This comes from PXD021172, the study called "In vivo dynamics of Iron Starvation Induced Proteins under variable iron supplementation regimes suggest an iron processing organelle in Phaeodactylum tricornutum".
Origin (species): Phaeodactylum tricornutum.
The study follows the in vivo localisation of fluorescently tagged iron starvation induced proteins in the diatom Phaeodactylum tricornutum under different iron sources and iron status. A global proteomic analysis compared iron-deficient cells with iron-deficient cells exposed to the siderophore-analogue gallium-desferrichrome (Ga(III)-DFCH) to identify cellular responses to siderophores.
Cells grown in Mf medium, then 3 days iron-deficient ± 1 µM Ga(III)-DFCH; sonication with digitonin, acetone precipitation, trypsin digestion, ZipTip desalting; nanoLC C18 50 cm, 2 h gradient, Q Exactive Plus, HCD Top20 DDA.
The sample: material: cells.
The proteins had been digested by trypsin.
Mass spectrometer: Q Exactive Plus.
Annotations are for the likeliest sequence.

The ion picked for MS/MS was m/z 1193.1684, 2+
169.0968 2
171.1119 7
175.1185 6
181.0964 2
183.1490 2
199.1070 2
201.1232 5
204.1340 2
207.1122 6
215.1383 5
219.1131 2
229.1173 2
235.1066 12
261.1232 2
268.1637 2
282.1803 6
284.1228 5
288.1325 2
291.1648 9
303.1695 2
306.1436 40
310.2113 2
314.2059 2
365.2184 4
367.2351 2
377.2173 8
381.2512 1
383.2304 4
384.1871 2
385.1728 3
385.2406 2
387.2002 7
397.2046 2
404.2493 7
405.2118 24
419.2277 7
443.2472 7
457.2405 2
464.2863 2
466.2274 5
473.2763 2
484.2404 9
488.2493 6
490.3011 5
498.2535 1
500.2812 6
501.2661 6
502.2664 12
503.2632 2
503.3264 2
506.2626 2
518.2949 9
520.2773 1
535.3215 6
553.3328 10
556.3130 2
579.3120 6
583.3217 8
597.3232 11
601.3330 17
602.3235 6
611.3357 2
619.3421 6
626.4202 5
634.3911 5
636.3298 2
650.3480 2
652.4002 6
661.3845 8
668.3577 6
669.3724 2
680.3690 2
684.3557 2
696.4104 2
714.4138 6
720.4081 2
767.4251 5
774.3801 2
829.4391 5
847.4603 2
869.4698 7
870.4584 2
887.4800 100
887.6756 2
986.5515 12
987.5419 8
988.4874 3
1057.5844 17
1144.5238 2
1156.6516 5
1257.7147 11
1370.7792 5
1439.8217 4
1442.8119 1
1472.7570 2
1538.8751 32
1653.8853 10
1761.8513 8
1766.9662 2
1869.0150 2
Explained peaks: {"204.13": "y2", "291.16": "y3", "404.25": "y4", "661.38": "y7", "887.48": "y9", "986.55": "y10", "1057.58": "y11", "1156.65": "y12", "1370.78": "y14", "1538.88": "y16", "1653.89": "y17", "235.11": "b2", "306.14": "b3", "405.21": "b4", "518.29": "b5", "619.34": "b6", "847.46": "b8", "869.47": "y9-H2O", "870.46": "y9-NH3", "288.13": "b3-H2O", "387.20": "b4-H2O", "500.28": "b5-H2O", "601.33": "b6-H2O", "714.41": "b7-H2O", "829.44": "b8-H2O", "207.11": "a2", "377.22": "a4", "490.30": "a5", "169.10": "internal-PA", "171.11": "internal-AV", "201.12": "internal-TV", "215.14": "internal-LT", "219.11": "internal-FA", "229.12": "internal-LD", "268.16": "internal-AVP", "282.18": "internal-PAL", "284.12": "internal-DPA", "314.21": "internal-VLT", "367.24": "internal-VAVP", "383.23": "internal-PALT", "385.17": "internal-PEGT", "385.24": "internal-AVLT", "397.20": "internal-LDPA", "443.25": "internal-LTLD", "484.24": "internal-PEGTV", "553.33": "internal-PALTVA", "597.32": "internal-PEGTVI"}
Best match: SFAVLTLDPALTVAVPEGTVISGK
How sure: 99%
Also possible: nothing close
Modified residues: none
Calculated monoisotopic mass: 2384.3203 Da
Precursor mass error: +0.8 ppm
Bonds covered: 16 of 23
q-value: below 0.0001
Taxon: Phaeodactylum tricornutum
Neutral mass: 2384.322 Da
Stretches of unproven order: S1-F2, P9-A10, L11-T12, P16-E17, G18-V20, G23-K24